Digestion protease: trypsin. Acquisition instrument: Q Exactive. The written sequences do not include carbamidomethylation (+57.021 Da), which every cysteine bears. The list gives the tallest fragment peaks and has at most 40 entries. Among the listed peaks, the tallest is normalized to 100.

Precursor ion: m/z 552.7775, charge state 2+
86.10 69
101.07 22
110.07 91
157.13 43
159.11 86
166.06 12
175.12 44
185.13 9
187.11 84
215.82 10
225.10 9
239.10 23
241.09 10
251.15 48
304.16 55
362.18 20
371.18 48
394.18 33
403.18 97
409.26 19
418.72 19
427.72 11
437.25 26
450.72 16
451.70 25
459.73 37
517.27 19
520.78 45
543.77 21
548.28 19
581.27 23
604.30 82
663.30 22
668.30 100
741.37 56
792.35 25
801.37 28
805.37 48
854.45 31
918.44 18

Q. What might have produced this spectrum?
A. SVLHSAM(+15.99)TSR
Probability correct: 99%

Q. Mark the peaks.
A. 668.30 y6 | 403.18 y7++ | 110.07 imm(H) | 159.11 a2 | 187.11 b2 | 604.30 y6-CH4SO | 86.10 imm(L/I) | 741.37 y7-CH4SO | 251.15 int. LH | 805.37 y7 | 371.18 y7-CH4SO++ | 175.12 y1 | 459.73 y8++ | 394.18 y7-H2O++ | 854.45 y8-CH4SO | 437.25 b4 | 581.27 y5 | 543.77 p-H2O++ | 409.26 a4 | 517.27 y5-CH4SO | 918.44 y8 | 450.72 y8-H2O++ | 427.72 y8-CH4SO++ | 225.10 int. HS

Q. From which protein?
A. EF-hand domain-containing protein (FRAAL2455, Q0RMZ2), residues 542 to 551.

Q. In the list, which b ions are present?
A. b2 and b4.

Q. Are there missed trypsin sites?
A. Count: 0.

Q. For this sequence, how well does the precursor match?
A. Calculated m/z 552.7769 implies an error of +1.0 ppm.